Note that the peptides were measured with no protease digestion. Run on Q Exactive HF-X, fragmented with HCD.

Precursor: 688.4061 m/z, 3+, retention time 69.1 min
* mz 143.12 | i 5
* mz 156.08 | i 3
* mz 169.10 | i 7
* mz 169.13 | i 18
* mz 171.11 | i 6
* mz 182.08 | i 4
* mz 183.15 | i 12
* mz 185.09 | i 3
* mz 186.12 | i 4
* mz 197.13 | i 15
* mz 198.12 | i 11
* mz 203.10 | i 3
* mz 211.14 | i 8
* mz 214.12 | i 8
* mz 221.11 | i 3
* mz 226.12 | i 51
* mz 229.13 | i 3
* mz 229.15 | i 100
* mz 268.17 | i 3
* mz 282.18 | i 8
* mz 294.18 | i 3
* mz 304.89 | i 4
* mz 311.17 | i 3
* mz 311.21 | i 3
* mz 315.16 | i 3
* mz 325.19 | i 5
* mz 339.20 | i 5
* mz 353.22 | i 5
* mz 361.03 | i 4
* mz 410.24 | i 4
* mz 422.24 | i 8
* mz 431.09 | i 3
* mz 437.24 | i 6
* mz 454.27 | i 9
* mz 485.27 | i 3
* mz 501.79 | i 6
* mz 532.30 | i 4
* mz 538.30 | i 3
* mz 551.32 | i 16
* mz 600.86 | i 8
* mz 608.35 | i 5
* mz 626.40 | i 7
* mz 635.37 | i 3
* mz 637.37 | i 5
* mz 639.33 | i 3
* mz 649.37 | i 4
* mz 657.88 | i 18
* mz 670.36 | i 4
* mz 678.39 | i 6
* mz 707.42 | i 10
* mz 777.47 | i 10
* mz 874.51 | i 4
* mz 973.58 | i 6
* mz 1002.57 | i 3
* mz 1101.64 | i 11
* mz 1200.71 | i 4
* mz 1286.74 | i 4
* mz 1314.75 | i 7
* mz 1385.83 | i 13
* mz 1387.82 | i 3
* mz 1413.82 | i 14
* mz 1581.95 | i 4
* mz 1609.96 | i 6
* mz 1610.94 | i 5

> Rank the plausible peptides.
VPVERPVPVQVNVPVPQPI
Probability correct: 0.99

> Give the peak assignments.
ion	m/z
a2	169.13
VN-CO internal	186.12
b2	197.13
PQ-CO internal	198.12
y2-H2O	211.14
VN internal	214.12
PQ internal	226.12
y2	229.15
PVP internal	294.18
NVP internal	311.17
PVQ internal	325.19
y3-H2O	339.20
VNVP internal	410.24
PVPQ internal	422.24
y4-NH3	437.24
y4	454.27
PVQVN internal	538.30
b10^2+	551.32
b11^2+	600.86
PVQVNV internal	637.37
b12-NH3^2+	649.37
b12^2+	657.88
b6	678.39
b13^2+	707.42
b7	777.47
b8	874.51
b9	973.58
b10	1101.64
b11	1200.71
y12	1286.74
b12	1314.75
y13	1385.83
b13	1413.82
a15	1581.95
b15	1609.96

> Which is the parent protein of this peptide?
Uncharacterized protein (HERILL_LOCUS8358, A0A7R8URQ8), residues 384 to 402.

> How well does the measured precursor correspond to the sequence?
Theory gives m/z 688.4052; the error is then +1.2 ppm.

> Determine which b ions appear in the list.
b2, b6, b7, b8, b9, b10, b11, b12, b13 and b15.

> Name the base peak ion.
At m/z 229.15 the ion is y2, which denotes the last 2 residues (PI), charge 1+.